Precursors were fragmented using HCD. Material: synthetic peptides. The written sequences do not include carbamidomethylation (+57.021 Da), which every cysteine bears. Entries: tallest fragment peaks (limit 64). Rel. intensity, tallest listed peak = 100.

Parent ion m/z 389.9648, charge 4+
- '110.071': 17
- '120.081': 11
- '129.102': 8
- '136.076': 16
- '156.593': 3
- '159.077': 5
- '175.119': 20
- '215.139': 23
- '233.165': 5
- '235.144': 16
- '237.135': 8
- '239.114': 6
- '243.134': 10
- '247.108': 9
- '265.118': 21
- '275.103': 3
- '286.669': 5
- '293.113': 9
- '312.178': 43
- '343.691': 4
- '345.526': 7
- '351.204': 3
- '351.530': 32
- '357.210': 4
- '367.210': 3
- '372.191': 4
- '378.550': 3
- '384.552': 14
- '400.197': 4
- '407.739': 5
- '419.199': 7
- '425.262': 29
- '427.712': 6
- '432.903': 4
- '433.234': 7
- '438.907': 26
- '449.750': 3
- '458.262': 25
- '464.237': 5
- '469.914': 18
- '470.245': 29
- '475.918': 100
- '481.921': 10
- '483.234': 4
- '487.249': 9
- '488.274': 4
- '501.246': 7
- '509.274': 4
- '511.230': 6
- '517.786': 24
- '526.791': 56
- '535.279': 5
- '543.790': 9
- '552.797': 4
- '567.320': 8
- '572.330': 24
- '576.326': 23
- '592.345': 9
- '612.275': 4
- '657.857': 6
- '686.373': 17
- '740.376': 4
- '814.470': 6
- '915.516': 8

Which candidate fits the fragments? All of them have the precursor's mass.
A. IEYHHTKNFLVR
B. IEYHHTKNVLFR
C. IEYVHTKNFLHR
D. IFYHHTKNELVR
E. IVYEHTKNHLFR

Option C, IEYVHTKNFLHR. The matched b and y ions number 7 for A, 7 for B, 21 for C, 7 for D and 13 for E.

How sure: 99%
Annotated peaks: 175.12 -> y1; 312.18 -> y2; 156.59 -> y2^2+; 425.26 -> y3; 572.33 -> y4; 286.67 -> y4^2+; 686.37 -> y5; 343.69 -> y5^2+; 814.47 -> y6; 407.74 -> y6^2+; 915.52 -> y7; 458.26 -> y7^2+; 526.79 -> y8^2+; 351.53 -> y8^3+; 576.33 -> y9^2+; 384.55 -> y9^3+; 657.86 -> y10^2+; 438.91 -> y10^3+; 481.92 -> y11^3+; 243.13 -> b2; 372.19 -> b6^2+; 449.75 -> y7-NH3^2+; 517.79 -> y8-H2O^2+; 567.32 -> y9-H2O^2+; 215.14 -> a2; 237.14 -> int(VH); 239.11 -> int(HT); 265.12 -> int(EY-CO); 275.10 -> int(EY-H2O); 293.11 -> int(EY); 367.21 -> int(HTK); 400.20 -> int(YVH); 501.25 -> int(YVHT); 110.07 -> imm(H); 120.08 -> imm(F); 136.08 -> imm(Y)